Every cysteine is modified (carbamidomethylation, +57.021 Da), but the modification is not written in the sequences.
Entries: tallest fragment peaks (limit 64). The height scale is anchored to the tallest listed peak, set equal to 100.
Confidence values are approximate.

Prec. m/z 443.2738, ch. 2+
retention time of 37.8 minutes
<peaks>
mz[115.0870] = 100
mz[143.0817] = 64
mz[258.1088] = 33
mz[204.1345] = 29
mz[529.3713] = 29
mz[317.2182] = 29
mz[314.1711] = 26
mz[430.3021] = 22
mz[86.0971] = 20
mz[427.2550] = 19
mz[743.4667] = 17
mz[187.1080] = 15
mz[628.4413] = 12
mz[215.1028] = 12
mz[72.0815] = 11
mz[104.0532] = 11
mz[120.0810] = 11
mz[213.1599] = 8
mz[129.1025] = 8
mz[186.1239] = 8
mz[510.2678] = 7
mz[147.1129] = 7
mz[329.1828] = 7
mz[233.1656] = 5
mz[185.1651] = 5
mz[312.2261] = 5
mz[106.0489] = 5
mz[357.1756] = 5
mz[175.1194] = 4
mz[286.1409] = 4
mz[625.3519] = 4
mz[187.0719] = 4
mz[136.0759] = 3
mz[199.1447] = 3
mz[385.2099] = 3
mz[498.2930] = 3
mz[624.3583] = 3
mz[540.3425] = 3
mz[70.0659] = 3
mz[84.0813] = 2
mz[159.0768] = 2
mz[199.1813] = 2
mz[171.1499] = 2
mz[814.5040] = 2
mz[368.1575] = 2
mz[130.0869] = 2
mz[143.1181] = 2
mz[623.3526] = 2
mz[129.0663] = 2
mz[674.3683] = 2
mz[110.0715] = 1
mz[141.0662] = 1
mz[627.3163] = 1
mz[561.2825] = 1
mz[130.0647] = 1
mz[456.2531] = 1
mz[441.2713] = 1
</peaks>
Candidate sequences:
- AADVVLLGK [99%]
Modifications: none
Error: -0.1 ppm
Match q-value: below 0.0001
Protein's organism: Frankia alni
Measured neutral mass: 884.533 Da
Order not fixed by the main ion series: none
Peak annotations: 147.1129 [y1]; 204.1345 [y2]; 317.2182 [y3]; 430.3021 [y4]; 529.3713 [y5]; 628.4413 [y6]; 743.4667 [y7]; 814.5040 [y8]; 143.0817 [b2]; 258.1088 [b3]; 357.1756 [b4]; 129.1025 [y1-H2O]; 130.0869 [y1-NH3]; 186.1239 [y2-H2O]; 187.1080 [y2-NH3]; 115.0870 [a2]; 329.1828 [a4]; 159.0768 [AD-CO internal]; 171.1499 [VV-CO internal]; 185.1651 [VL-CO internal]; 187.0719 [AD internal]; 199.1447 [VV internal]; 213.1599 [VL internal]; 215.1028 [DV internal]; 286.1409 [ADV internal]; 312.2261 [VVL internal]; 314.1711 [DVV internal]; 385.2099 [ADVV internal]; 427.2550 [DVVL internal]; 72.0815 [imm(V)]; 84.0813 [imm(K-NH3)]; 86.0971 [imm(L/I)]

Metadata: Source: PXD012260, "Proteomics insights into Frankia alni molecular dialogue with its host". Species of origin: Frankia alni ACN14a. Experimental condition: strain: ACN14a. Digestion: trypsin. For these measurements the instrument was Q Exactive.